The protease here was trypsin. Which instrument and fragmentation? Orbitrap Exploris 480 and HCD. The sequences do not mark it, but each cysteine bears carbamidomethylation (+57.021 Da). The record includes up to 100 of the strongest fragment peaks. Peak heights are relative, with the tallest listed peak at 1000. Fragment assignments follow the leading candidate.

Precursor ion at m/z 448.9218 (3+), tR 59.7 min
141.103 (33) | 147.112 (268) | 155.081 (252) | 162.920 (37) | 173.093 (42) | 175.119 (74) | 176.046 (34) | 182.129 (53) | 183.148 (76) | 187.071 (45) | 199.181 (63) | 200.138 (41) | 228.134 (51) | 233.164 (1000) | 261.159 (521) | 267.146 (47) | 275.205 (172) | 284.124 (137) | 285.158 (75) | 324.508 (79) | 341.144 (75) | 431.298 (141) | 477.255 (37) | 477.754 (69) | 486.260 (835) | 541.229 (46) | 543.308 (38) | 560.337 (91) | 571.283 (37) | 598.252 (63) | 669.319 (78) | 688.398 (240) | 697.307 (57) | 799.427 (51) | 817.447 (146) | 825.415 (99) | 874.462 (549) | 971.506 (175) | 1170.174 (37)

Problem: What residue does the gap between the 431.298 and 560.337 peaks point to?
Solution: The residue mass of glutamate (E) is 129.043, which matches the gap of 129.039.

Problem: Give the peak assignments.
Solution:
ion	m/z
a2+	233.164
y10++	486.260
y9+	874.462
b2+	261.159
y1+	147.112
internal PG	155.081
y7+	688.398
y10+	971.506
y2+	275.205
y8+	817.447
y4+	431.298
internal PGE	284.124
y5+	560.337
y10+++	324.508
internal PGEG	341.144
y8-H2O+	799.427
internal GE	187.071
y5-NH3+	543.308
y10-H2O++	477.255

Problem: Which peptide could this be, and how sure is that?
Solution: FLLPGEGAEGVKK
ID confidence: 0.99